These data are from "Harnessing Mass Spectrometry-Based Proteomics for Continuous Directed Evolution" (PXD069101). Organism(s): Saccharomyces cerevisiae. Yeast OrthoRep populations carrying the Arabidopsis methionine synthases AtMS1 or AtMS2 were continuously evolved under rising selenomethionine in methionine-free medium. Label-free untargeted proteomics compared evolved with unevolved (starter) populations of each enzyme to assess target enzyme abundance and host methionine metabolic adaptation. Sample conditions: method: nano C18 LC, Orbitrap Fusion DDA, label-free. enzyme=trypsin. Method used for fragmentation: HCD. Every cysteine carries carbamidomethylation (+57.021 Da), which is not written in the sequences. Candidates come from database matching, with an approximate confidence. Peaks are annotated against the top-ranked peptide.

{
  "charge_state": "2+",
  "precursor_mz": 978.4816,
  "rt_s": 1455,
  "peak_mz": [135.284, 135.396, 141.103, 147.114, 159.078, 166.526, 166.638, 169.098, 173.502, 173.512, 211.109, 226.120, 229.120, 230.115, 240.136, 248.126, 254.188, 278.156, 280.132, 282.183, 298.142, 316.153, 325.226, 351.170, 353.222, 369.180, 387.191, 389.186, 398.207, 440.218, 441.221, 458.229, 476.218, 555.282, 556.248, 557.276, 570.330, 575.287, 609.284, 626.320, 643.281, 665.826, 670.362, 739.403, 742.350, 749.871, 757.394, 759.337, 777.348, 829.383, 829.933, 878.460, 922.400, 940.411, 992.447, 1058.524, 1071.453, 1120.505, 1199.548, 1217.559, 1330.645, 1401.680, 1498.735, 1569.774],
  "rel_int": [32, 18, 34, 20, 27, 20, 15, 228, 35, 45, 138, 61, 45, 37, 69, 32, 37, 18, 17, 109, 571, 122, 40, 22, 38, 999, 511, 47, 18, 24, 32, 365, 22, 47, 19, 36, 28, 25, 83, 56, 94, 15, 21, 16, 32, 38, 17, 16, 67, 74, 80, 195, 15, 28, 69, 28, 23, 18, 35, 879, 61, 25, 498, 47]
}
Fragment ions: y1 at 147.11 | y2 at 278.16 | y3 at 441.22 | y4 at 556.25 | y5 at 643.28 | y6 at 742.35 | y7 at 829.38 | y8 at 992.45 | y9 at 1120.51 | y10 at 1217.56 | y10 2+ at 609.28 | y11 at 1330.65 | y11 2+ at 665.83 | y12 at 1401.68 | y13 at 1498.74 | y13 2+ at 749.87 | y14 at 1569.77 | b2 at 229.12 | b3 at 316.15 | b4 at 387.19 | b5 at 458.23 | b6 at 555.28 | b7 at 626.32 | b8 at 739.40 | y10-H2O at 1199.55 | b2-H2O at 211.11 | b3-H2O at 298.14 | b4-H2O at 369.18 | b5-H2O at 440.22 | int(AP-CO) at 141.10 | int(SA) at 159.08 | int(AP) at 169.10 | int(PQ) at 226.12 | int(SAA) at 230.12 | int(AAP) at 240.14 | int(PAI) at 282.18 | int(APAI) at 353.22 | int(PQY) at 389.19 | int(PQYS) at 476.22 | int(PQYSV) at 575.29 | int(PAIPQY) at 670.36
Ranked matches:
1. [Acetyl]-SVSAAPAIPQYSVSDYMK: near certain, 99%
PTMs: acetylation on the N-terminus
Elemental formula: C87H134N20O29S
Calculated monoisotopic mass: 1954.9346 Da
Explained intensity: 87%
Bond coverage: 16 of 17
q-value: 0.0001
Protein: Mitochondrial phosphate carrier protein (MIR1, P23641)
Species: Saccharomyces cerevisiae
Observed mass: 1954.949 Da
Stretches of unproven order: S1-V2